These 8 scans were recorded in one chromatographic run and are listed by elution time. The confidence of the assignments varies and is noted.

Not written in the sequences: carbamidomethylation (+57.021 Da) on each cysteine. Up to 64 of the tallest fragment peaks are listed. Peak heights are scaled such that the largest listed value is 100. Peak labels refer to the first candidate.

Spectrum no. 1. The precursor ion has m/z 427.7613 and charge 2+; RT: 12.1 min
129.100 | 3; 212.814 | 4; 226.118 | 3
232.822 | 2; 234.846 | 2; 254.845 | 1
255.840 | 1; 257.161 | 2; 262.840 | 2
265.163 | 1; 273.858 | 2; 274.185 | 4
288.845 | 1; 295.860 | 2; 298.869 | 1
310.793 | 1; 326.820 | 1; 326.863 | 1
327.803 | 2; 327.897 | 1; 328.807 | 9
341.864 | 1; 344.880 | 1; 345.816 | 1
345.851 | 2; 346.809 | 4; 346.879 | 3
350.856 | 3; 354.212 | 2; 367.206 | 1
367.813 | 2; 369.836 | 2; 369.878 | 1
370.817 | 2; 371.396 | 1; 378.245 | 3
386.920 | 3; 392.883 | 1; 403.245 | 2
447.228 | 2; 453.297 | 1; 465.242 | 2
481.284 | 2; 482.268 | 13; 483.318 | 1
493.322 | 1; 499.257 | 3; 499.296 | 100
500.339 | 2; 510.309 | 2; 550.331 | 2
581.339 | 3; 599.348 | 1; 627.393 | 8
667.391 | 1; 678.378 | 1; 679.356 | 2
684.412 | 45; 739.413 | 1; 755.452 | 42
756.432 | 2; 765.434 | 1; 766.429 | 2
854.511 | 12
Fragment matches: 274.185 y2 +VR, 499.296 y4 +PQ, 627.393 y5 +K, 684.412 y6 +G, 755.452 y7 +A, 581.339 b6, 257.161 y2-NH3, 481.284 y4-H2O, 482.268 y4-NH3, 667.391 y6-NH3, 226.118 internal PQ, 354.212 internal KPQ
Ranked matches:
* VAGKPQVR (99%)
Taxon: Caulobacter vibrioides

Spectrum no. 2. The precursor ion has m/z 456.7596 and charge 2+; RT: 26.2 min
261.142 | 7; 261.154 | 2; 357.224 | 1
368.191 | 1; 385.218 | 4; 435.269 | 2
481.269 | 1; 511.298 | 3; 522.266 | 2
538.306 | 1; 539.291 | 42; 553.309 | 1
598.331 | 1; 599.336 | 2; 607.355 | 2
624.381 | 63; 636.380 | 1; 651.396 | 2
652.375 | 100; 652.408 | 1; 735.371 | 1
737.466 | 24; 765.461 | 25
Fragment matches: 261.142 y2 +LE, 385.218 b3 +VRE, 539.291 b5 +PG, 652.375 b6 +I, 765.461 b7 +L, 368.191 b3-NH3, 522.266 b5-NH3, 357.224 a3, 511.298 a5, 624.381 a6, 737.466 a7
Ranked matches:
* VREPGILE (95%)
Taxon: Caulobacter vibrioides

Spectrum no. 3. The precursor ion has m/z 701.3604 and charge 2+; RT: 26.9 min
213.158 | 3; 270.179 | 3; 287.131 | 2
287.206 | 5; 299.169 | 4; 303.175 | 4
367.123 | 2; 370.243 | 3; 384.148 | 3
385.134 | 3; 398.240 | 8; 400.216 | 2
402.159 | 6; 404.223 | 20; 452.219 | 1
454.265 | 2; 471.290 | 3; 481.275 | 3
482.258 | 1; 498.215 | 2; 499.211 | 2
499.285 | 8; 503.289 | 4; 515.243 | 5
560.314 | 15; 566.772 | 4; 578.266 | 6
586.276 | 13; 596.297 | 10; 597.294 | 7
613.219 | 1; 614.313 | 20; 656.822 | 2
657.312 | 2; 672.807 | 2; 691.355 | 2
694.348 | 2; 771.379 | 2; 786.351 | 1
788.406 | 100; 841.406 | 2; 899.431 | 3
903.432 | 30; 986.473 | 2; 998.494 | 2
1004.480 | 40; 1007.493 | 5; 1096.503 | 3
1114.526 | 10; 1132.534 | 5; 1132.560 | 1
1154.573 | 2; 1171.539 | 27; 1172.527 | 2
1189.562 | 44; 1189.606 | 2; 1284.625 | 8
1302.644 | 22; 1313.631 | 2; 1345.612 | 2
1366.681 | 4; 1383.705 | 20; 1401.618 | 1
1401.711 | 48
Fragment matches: 303.175 y3 +GAR, 404.223 y4 +T, 503.289 y5 +V, 560.314 y6 +G, 691.355 y7 +M, 788.406 y8 +P, 903.432 y9 +D, 452.219 y9++, 1004.480 y10 +T, 1132.534 y11 +Q, 566.772 y11++, 1189.562 y12 +G, 1302.644 y13 +L, 213.158 b2 +VL, 270.179 b3 +G, 398.240 b4 +Q, 499.285 b5 +T, 614.313 b6 +D, 899.431 b9 +PMG, 998.494 b10 +V, 771.379 y8-NH3, 986.473 y10-H2O, 1114.526 y11-H2O, 1171.539 y12-H2O, 1172.527 y12-NH3, 586.276 y12-H2O++, 1284.625 y13-H2O, 481.275 b5-H2O, 482.258 b5-NH3, 596.297 b6-H2O, 597.294 b6-NH3, 694.348 b7-NH3, 370.243 a4, 471.290 a5, 1401.711 precursor, 299.169 internal LGQ, 400.216 internal LGQT, 402.159 internal GQTD
Ranked matches:
* VLGQTDPMGVTGAR (99%)
Taxon: Caulobacter vibrioides

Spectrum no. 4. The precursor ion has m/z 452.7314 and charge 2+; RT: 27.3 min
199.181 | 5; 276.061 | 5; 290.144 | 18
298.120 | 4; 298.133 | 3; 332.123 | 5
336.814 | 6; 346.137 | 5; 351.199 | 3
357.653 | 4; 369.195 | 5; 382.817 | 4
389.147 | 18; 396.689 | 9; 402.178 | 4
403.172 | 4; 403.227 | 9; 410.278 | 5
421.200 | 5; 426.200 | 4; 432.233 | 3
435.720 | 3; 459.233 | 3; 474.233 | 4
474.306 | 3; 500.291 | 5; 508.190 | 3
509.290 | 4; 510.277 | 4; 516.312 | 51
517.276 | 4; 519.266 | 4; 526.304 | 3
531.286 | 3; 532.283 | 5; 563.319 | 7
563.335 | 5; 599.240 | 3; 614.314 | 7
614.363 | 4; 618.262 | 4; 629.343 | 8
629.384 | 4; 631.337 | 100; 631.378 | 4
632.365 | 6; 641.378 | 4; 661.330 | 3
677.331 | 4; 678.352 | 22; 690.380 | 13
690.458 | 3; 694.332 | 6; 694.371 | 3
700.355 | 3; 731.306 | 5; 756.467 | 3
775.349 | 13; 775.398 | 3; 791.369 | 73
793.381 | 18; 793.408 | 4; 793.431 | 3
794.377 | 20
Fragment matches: 290.144 y2 +DR, 403.227 y3 +L, 516.312 y4 +I, 631.337 y5 +D, 791.369 y6 +C, 389.147 b3 +LCD, 614.314 y5-NH3, 276.061 internal CD
Ranked matches:
* LCDILDR (99%)
Taxon: Caulobacter vibrioides

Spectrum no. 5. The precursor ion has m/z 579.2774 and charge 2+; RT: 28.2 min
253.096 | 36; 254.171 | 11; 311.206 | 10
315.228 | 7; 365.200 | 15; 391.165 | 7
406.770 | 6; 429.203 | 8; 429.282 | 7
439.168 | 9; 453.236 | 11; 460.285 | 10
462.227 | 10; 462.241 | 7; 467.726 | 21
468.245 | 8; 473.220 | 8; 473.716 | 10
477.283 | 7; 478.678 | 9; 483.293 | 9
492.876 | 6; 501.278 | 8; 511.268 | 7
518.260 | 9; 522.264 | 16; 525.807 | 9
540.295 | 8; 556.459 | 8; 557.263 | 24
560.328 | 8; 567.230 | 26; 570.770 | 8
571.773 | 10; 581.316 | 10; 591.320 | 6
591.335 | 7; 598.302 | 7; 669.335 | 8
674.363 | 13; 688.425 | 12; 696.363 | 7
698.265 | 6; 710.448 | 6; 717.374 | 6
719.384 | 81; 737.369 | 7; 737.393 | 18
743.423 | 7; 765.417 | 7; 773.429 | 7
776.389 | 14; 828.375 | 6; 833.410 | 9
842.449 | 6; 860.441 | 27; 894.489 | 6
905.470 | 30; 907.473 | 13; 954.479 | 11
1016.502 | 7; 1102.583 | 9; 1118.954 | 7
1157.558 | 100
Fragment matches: 460.285 y4, 591.335 y5 +M, 719.384 y7 +GA, 905.470 y8 +W, 453.236 y8++, 253.096 b2 +DH, 439.168 b3 +W, 567.230 b5 +GA, 698.265 b6 +M, 391.165 b7-H2O++, 570.770 precursor-NH3++, 1157.558 precursor
Ranked matches:
* DHWGAMTALR (35%)

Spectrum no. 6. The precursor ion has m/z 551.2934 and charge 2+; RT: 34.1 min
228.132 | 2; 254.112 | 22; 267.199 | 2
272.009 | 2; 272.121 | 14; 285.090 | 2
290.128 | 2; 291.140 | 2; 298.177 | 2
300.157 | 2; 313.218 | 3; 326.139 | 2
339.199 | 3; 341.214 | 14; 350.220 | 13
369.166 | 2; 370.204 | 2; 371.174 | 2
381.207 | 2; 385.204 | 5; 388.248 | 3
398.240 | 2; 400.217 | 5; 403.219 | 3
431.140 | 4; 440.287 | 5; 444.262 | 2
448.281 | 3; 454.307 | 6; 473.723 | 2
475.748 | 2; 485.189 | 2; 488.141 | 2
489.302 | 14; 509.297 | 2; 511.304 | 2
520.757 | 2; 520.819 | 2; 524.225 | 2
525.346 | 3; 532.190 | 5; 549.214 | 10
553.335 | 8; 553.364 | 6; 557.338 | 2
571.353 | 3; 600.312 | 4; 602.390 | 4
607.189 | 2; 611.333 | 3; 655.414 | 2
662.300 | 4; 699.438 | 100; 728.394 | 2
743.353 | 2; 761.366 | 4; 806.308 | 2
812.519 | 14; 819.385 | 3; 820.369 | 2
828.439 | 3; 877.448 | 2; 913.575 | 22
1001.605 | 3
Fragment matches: 549.214 y5, 662.300 y6 +I, 761.366 y7 +V, 228.132 b3 +GAV, 341.214 b4 +L, 440.287 b5 +V, 553.364 b6 +I, 431.140 y4-NH3, 532.190 y5-NH3, 743.353 y7-H2O
Ranked matches:
* GAVLVITGQDE (70%)

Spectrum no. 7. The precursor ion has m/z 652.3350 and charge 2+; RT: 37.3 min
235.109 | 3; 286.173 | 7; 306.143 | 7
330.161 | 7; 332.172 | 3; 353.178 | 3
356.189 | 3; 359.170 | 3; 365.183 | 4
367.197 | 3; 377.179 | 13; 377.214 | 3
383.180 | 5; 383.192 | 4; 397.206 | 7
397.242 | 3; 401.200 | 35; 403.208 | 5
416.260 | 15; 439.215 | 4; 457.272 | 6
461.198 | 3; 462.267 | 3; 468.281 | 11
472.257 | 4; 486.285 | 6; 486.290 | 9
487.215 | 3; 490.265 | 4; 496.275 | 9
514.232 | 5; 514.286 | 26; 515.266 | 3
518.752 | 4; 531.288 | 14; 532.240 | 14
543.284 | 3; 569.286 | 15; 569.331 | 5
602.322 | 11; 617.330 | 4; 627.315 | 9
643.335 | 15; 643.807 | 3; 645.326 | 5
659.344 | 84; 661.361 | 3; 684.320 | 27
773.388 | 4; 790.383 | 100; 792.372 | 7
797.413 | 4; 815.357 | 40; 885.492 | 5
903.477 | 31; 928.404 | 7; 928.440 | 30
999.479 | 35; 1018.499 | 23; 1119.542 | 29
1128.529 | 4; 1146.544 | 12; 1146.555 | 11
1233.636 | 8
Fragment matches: 416.260 y3 +QLR, 531.288 y4 +D, 602.322 y5 +A, 659.344 y6 +G, 790.383 y7 +M, 903.477 y8 +I, 1018.499 y9 +D, 1119.542 y10 +T, 286.173 b3 +ALT, 401.200 b4 +D, 514.286 b5 +I, 645.326 b6 +M, 773.388 b8 +GA, 383.192 b4-H2O, 496.275 b5-H2O, 627.315 b6-H2O, 486.290 a5, 617.330 a6, 643.335 precursor-H2O++
Ranked matches:
* ALTDIMGADQLR (99%)
Taxon: Caulobacter vibrioides

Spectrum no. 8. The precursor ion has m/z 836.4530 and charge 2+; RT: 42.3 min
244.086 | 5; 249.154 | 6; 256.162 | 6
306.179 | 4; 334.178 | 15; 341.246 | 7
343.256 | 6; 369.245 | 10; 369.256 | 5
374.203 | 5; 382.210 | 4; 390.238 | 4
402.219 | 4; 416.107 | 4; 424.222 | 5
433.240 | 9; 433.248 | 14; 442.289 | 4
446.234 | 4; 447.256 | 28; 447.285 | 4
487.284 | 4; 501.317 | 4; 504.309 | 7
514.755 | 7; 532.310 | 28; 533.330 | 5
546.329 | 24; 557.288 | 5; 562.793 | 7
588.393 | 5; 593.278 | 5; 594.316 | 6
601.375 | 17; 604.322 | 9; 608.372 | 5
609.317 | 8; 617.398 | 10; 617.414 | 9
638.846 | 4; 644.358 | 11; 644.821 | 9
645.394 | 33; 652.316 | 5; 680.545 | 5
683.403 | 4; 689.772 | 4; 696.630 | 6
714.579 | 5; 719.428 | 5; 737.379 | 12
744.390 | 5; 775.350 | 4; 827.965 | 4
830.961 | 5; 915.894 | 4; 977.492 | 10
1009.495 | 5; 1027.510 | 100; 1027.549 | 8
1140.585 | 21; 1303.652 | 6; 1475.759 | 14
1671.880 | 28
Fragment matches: 644.358 y6, 1027.510 y10, 1140.585 y11 +L, 1303.652 y12 +Y, 737.379 y14++ +GI, 256.162 b3 +VVG, 369.245 b4 +I, 532.310 b5 +Y, 645.394 b6 +L, 1009.495 y10-H2O, 617.398 a6, 1671.880 precursor, 374.203 internal YLP, 382.210 internal GNPI, 390.238 internal IYL, 433.240 internal VGIY, 447.256 internal GIYL
Ranked matches:
* VVGIYLPN[Deamidated]GNPIGTEK (75%)
* VVGIYLPNGN[Deamidated]PIGTEK (5%)
The peaks do not settle the modification site.
Taxon: Caulobacter vibrioides

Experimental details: Species sampled: Caulobacter vibrioides NA1000. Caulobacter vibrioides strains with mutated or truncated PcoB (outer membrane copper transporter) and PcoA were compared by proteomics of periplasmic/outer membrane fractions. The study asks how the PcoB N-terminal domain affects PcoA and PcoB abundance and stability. The sample: strain: NA1000; medium: PYE. Proteins were digested with trypsin. Instrument: timsTOF Pro.